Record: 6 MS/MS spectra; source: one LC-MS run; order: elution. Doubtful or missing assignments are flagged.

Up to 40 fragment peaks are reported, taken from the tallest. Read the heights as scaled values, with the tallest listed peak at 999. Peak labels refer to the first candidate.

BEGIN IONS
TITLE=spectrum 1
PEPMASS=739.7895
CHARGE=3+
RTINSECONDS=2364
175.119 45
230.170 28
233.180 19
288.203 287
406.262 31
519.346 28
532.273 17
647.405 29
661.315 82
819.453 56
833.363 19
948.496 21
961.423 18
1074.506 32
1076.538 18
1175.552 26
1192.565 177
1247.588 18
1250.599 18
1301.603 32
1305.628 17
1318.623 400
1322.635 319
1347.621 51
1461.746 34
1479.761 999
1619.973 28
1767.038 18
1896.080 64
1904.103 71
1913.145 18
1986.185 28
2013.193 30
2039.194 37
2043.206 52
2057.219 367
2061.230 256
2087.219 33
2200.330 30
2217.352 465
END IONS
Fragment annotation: b9 (1619.973); b10 (1767.038); precursor (2217.352)
Possible identities:
1. [TMTpro]-K[TMTpro]RPETVATQFK[TMTpro] 0.60
2. something unlisted 0.40
Measured neutral mass: 2216.347 Da
Probably mixed in: [TMTpro]-TIQGDEEDLR [z=2] - y1 (175.119); y2 (288.203); b2 (519.346); y4 (532.273); b3 (647.405); y5 (661.315); b5 (819.453); y7 (833.363); b6 (948.496); y8 (961.423); y9 (1074.506); b8 (1192.565)

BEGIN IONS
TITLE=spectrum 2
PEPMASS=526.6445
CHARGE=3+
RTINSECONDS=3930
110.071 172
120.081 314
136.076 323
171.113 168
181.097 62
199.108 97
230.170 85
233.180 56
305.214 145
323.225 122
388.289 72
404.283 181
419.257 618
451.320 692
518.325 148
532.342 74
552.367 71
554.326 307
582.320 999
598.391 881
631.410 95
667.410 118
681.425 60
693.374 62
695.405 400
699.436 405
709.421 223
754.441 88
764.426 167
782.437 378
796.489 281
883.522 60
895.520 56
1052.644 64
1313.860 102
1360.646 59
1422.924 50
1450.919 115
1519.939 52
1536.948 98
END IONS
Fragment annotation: imm. F (120.081); imm. Y (136.076); internal-PT-CO (171.113); internal-PT-H2O (181.097); internal-PT (199.108); cleaved tag (305.214); b1 (419.257); y1 (451.320); a2 (554.326); b2 (582.320); y2 (598.391); a3 (667.410); y3-H2O (681.425); b3 (695.405); y3 (699.436); a4 (754.441); b4-H2O (764.426); b4 (782.437); y4 (796.489); y5 (883.522)
Possible identities:
1. [TMTpro]-NYLSPTFK[TMTpro] 0.99
Explained intensity: 77%
Measured neutral mass: 1576.912 Da

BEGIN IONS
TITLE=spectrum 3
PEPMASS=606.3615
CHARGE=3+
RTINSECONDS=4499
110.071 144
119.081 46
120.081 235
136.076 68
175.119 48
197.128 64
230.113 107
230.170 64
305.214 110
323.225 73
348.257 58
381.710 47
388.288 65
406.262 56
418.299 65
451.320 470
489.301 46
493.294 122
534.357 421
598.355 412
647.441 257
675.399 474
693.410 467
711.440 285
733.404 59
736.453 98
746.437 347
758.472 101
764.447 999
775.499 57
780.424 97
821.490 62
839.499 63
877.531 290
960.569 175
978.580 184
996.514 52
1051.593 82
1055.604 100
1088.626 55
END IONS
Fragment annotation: internal-TQ (230.113); cleaved tag (305.214); b1 (406.262); y1 (451.320); b2 (493.294); y2-CH4SO (534.357); y2 (598.355); y3-CH4SO (647.441); b4-H2O (675.399); b4 (693.410); y3 (711.440); a5 (736.453); b5-H2O (746.437); b5 (764.447); y4-CH4SO (775.499); y4-H2O (821.490); y4 (839.499); b6 (877.531); b7-H2O (960.569); b7 (978.580); b8-H2O (1088.626)
Possible identities:
1. [TMTpro]-TSLSALTQLM[Oxidation]K[TMTpro] 0.99
Explained intensity: 78%
Measured neutral mass: 1816.063 Da

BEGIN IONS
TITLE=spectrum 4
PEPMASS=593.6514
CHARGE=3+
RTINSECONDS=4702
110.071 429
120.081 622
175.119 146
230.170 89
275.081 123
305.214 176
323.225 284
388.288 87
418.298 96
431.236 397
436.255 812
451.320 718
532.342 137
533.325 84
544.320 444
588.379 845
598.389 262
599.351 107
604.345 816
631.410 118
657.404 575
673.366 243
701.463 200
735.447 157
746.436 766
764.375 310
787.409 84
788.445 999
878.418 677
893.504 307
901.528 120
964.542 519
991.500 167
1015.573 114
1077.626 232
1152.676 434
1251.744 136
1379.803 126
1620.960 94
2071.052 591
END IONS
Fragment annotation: y1 (175.119); internal-C[Carbamidomethyl]N (275.081); cleaved tag (305.214); y4 (431.236); b1 (436.255); y5 (544.320); b3 (604.345); y6 (657.404); b4 (764.375); y7 (788.445); b5 (878.418); y8 (901.528); b6 (991.500); y9 (1015.573)
Possible identities:
1. [TMTpro]-MPAC[Carbamidomethyl]NIMLLGAQR 0.99
Explained intensity: 43%
Measured neutral mass: 1777.932 Da
Probably mixed in: [TMTpro]-LNVDFALIHK[TMTpro] [z=3] - y1 (451.320); b2 (532.342); y2 (588.379); b3 (631.410); y3 (701.463); b4 (746.436); b5 (893.504); b6 (964.542); b7 (1077.626)

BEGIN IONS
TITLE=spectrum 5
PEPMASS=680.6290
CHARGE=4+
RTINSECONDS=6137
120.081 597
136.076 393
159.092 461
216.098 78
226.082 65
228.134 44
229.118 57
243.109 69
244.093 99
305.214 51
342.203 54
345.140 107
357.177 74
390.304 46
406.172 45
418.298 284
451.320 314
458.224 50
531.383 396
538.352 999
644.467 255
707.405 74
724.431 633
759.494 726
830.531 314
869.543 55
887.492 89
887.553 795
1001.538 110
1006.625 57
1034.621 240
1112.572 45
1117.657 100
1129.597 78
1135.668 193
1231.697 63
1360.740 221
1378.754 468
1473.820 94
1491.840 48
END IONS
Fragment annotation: imm. F (120.081); imm. Y (136.076); imm. W (159.092); internal-TN (216.098); internal-NE-H2O (226.082); internal-VQ (228.134); internal-LD (229.118); internal-QN (243.109); internal-NE (244.093); cleaved tag (305.214); internal-LLD (342.203); internal-TNE (345.140); internal-NEL (357.177); a1 (390.304); internal-QNY (406.172); b1 (418.298); y1 (451.320); internal-TNEL (458.224); b2 (531.383); y2 (538.352); b3 (644.467); y3-NH3 (707.405); y3 (724.431); b4 (759.494); b5 (830.531); b6-H2O (869.543); y4 (887.492); b6 (887.553); y5 (1001.538); a7 (1006.625); b7 (1034.621); y6-NH3 (1112.572); b8-H2O (1117.657); y6 (1129.597); b8 (1135.668); b9-H2O (1231.697); b10-H2O (1360.740); b10 (1378.754); b11-H2O (1473.820); b11 (1491.840)
Possible identities:
1. [TMTpro]-ILLDAGFTNELVQNYWSK[TMTpro] 0.99
Explained intensity: 100%
Measured neutral mass: 2718.487 Da

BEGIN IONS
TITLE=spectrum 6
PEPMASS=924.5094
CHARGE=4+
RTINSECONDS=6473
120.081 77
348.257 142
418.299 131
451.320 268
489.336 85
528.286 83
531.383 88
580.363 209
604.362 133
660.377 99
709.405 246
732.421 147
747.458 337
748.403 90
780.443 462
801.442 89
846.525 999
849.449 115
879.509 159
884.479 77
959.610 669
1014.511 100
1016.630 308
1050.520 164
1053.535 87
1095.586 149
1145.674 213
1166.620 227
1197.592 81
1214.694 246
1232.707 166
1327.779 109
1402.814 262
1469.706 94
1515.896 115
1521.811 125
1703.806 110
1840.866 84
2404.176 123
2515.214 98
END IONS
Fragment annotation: b1 (418.299); y1 (451.320); internal-PMSVL (528.286); b2 (531.383); y2 (580.363); y3 (709.405); b4 (747.458); y4 (780.443); b5 (846.525); y5 (879.509); b6 (959.610); b7 (1016.630); y7 (1095.586); b8 (1145.674); y8 (1166.620); b9-H2O (1214.694); b9 (1232.707); b10-H2O (1327.779); b11 (1402.814); b12 (1515.896); y12 (1521.811)
Possible identities:
1. [TMTpro]-LISEVIGESLGIPMSVLMGANIASEVAEEK[TMTpro] 0.99
Explained intensity: 74%
Measured neutral mass: 3694.008 Da

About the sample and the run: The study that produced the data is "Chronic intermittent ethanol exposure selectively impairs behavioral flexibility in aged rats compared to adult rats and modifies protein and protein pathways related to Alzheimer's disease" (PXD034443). In terms of species, the sample is from Rattus norvegicus. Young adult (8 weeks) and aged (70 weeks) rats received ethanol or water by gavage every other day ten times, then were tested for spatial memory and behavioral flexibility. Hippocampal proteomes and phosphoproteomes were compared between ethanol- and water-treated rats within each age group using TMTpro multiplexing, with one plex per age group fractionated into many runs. Protease: trypsin. Note that the instrument was Q Exactive HF.